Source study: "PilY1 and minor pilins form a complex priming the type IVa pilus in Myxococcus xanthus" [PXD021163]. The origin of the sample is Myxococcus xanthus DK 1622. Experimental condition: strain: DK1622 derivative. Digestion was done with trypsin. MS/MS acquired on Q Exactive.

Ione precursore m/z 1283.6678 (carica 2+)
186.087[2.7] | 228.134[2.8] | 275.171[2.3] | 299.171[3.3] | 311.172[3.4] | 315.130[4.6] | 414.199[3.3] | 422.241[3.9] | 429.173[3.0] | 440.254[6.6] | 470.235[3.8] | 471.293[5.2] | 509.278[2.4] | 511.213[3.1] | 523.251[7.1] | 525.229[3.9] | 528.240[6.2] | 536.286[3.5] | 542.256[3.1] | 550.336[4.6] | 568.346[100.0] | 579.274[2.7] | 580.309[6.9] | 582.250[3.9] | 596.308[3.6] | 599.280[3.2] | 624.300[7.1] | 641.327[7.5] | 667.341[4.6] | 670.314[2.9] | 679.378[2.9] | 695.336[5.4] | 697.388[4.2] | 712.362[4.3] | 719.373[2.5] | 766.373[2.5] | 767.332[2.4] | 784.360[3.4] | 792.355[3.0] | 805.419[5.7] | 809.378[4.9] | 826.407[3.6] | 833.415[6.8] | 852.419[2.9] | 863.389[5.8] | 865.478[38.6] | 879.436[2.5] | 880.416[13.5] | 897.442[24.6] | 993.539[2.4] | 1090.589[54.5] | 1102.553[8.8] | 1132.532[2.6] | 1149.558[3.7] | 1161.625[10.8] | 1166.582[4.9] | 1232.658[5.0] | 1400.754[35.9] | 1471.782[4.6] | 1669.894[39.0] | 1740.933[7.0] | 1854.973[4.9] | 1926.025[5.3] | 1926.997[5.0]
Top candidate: LNAENVANAPTAPAAAPGAPAEPPVQK
How sure: 0.99
PTMs: none
Explained intensity: 80%
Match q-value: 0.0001
Source protein: DSBA-like thioredoxin domain protein (MXAN_3206, Q1D7G6)
Location: 348-374
Protein's organism: Myxococcus xanthus
Peaks accounted for:
y2	275.171
y4	471.293
y5	568.346
y6	697.388
y8	865.478
y10	993.539
y11	1090.589
y12	1161.625
y13	1232.658
y15	1400.754
y16	1471.782
y18	1669.894
y19	1740.933
y20	1854.973
y21	1926.025
b2	228.134
b3	299.171
b5	542.256
b6	641.327
b7	712.362
b8	826.407
b9	897.442
b12	1166.582
y6-H2O	679.378
b5-NH3	525.229
b6-NH3	624.300
b7-NH3	695.336
b8-NH3	809.378
b9-H2O	879.436
b9-NH3	880.416
b12-NH3	1149.558
NA internal	186.087
APAA internal	311.172
NAE internal	315.130
AENV internal	414.199
PPVQ internal	422.241
NAEN internal	429.173
PGAPAE internal	523.251